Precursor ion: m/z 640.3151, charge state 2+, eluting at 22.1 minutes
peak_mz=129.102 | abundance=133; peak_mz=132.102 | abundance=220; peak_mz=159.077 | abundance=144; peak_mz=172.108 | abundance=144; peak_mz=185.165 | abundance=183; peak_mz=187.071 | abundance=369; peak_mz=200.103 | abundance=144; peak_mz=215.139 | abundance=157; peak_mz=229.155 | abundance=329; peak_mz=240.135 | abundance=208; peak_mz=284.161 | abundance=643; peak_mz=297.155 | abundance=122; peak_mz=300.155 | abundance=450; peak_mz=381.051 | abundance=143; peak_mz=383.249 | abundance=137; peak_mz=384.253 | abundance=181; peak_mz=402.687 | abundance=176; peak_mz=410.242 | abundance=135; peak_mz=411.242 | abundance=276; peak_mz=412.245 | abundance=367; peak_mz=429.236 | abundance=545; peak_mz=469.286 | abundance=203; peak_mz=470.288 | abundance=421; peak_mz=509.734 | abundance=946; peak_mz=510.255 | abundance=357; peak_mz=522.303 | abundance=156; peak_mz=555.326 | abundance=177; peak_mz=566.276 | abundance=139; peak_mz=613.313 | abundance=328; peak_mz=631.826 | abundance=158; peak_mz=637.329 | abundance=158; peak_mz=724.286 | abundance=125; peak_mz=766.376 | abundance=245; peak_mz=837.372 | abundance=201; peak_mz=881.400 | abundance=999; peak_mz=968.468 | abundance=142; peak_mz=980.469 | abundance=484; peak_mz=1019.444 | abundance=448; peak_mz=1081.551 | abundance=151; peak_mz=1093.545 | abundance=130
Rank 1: GELVDEDALYR
Conf.: 99%
Theoretical neutral mass: 1278.6092 Da
Mass error: +5.0 ppm
Share of listed intensity explained: 28%
Protein: D-3-phosphoglycerate dehydrogenase (SAMN02745219_01654, A0A1M6G6Z9)
Residues: 264-274
Precursor neutral mass: 1278.616 Da
Residues whose order the peaks leave open: G1-E2, A8-R11
Fragment matches: y4 522.30 | y5 637.33 | y6 766.38 | y7 881.40 | y8 980.47 | y9 1093.55 | b2 187.07 | b3 300.16 | a2 159.08

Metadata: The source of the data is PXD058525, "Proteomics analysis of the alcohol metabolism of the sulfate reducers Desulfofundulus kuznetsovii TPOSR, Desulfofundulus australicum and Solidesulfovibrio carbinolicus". The sample: organism: Desulfofundulus kuznetsovii; strain: TPOSR; material: cells; genotype: wild type; treatment: electron donor: lactate (control); dose: 20 mM; time: mid-exponential phase; setting: 55 °C. The digestion used trypsin. The spectra come from Orbitrap Exploris 480, and fragmentation was by HCD.